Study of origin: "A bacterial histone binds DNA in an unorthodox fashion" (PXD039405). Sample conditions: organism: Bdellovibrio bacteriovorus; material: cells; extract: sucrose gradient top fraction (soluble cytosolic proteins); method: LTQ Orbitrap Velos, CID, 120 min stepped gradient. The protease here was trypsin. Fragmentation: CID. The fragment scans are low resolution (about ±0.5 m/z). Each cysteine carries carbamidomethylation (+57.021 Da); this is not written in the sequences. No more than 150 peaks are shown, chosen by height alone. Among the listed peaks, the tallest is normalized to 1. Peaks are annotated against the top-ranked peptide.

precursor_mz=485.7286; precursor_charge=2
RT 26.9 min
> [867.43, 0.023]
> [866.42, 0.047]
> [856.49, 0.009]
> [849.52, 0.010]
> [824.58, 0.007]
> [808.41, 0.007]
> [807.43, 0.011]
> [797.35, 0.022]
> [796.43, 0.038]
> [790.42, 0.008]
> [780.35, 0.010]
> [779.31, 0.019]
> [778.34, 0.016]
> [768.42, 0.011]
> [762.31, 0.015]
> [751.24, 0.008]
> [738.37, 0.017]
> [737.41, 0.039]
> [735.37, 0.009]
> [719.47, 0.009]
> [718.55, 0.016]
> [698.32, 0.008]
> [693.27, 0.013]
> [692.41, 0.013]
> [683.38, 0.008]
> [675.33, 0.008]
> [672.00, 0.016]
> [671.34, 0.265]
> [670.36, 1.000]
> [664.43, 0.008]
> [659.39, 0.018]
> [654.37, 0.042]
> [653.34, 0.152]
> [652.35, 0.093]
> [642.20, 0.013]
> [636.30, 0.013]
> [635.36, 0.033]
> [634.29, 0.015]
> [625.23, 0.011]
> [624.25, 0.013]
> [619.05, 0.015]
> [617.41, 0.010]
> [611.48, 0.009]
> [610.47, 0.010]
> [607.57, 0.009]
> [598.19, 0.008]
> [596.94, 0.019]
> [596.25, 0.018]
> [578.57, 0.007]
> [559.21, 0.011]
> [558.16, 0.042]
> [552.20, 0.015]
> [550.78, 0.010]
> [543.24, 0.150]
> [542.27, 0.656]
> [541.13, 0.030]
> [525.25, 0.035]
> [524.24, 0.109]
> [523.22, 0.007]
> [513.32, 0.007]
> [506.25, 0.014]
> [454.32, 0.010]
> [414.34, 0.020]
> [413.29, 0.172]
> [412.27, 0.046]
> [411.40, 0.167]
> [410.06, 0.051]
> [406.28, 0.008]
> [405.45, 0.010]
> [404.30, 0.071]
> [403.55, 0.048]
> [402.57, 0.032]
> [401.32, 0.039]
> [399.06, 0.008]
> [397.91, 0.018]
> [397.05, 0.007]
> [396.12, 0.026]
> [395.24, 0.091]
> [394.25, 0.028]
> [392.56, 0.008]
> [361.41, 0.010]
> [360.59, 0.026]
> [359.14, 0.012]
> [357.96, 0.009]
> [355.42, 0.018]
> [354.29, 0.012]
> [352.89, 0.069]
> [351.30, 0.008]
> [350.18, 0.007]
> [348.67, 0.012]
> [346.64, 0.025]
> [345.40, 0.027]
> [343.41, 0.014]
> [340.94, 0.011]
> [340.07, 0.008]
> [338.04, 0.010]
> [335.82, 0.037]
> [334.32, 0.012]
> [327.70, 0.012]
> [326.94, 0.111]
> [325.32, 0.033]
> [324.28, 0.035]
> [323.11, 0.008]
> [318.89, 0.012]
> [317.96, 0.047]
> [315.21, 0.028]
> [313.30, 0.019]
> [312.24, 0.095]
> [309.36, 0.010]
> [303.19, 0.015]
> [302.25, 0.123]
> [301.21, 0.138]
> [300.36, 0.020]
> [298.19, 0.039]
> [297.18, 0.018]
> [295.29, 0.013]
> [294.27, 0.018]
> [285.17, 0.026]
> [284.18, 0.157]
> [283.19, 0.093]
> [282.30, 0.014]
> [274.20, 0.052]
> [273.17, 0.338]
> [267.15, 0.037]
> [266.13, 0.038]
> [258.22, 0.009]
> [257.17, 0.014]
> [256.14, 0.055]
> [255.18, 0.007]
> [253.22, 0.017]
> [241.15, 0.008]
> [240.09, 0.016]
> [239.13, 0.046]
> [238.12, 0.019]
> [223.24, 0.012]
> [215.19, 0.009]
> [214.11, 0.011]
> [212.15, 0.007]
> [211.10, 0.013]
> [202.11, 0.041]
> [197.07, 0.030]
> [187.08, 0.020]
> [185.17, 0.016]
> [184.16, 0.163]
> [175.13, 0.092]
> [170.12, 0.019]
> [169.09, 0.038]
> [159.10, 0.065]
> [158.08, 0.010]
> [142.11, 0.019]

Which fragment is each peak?
670.36 is y5; 542.27 is y4; 273.17 is a2; 671.34 is y5 13C; 413.29 is y3; 284.18 is b2-NH3; 653.34 is y5-NH3; 543.24 is y4 13C; 301.21 is b2; 326.94 is y5-H2O 2+; 524.24 is y4-H2O; 312.24 is y2; 283.19 is b2-H2O; 652.35 is y5-H2O; 175.13 is y1; 395.24 is y3-H2O; 159.10 is W immonium; 654.37 is y5-NH3 13C; 401.32 is a3; 796.43 is b6; 396.12 is y3-H2O 13C; 797.35 is b6 13C; 414.34 is y3 13C

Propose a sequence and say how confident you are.
- NWQETHR (0.99)